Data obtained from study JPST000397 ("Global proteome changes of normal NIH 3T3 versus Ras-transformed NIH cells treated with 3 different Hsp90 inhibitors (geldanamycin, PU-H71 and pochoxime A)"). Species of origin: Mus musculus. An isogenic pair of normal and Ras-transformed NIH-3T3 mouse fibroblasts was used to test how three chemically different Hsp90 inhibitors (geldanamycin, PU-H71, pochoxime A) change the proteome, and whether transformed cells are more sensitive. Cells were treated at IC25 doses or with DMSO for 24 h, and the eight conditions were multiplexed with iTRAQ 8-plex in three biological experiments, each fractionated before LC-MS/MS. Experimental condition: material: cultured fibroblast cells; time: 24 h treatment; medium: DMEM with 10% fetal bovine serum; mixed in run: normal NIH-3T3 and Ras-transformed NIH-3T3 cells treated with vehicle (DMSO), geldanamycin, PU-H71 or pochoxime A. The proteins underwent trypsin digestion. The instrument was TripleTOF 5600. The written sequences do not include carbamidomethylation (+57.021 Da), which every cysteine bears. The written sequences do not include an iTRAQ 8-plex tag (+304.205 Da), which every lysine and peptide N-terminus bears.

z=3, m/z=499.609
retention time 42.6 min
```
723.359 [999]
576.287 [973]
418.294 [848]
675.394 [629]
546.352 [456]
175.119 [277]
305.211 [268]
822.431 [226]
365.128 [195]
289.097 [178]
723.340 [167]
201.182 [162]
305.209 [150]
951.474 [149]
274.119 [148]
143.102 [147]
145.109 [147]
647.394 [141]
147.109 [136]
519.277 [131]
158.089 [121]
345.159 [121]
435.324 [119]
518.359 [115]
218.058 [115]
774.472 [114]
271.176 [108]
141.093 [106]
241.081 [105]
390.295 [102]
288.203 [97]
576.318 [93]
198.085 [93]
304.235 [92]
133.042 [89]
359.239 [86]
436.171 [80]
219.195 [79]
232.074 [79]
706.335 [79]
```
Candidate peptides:
1. LQEVFGCAIR | confident
Monoisotopic mass: 1495.8124 Da
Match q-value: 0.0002
Peak identities: y1 175.12, y2 288.20, y3 359.24, y4 519.28, y5 576.29, y6 723.36, y7 822.43, y8 951.47, b1 418.29, b2 546.35, b3 675.39, b4 774.47, y2-NH3 271.18, y6-NH3 706.34, a1 390.30, a2 518.36, a3 647.39, int. GC 218.06, int. CA 232.07, int. GCA 289.10, int. CAI 345.16, int. FGC 365.13, immonium C(cam) 133.04, whole tag 305.21